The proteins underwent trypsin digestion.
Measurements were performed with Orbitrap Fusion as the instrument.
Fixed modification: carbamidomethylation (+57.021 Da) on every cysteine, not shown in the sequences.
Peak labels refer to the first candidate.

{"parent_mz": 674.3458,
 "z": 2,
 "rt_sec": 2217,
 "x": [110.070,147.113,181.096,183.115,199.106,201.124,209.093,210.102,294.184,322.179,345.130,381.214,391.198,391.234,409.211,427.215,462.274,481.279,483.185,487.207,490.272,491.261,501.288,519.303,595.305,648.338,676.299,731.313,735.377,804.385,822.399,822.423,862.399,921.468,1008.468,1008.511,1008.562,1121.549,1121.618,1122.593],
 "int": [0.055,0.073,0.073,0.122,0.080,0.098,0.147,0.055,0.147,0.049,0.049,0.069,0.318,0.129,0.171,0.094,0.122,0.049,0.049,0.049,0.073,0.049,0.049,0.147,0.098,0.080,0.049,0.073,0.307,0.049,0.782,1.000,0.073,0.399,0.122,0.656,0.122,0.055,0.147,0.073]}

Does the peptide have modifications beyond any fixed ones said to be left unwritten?
Negative.

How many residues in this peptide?
A total of 12 residues.

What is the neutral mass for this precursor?
Multiplying (m/z − 1.00728) by 2 gives a neutral mass of 1346.677 Da.

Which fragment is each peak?
y(1) (147.113), y(3) (391.234), y(4) (519.303), y(5) (648.338), y(6) (735.377), y(7) (822.399), y(8) (921.468), y(9) (1008.511), b(4) (427.215), y(4)-H2O (501.288), y(7)-H2O (804.385), b(2)-H2O (209.093), b(3)-H2O (322.179), b(4)-H2O (409.211), b(6)-H2O (595.305), a(2) (199.106), int. IS-H2O (183.115), int. IS (201.124)

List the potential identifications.
EPISVSSEQMLK, 0.99

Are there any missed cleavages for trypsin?
Zero.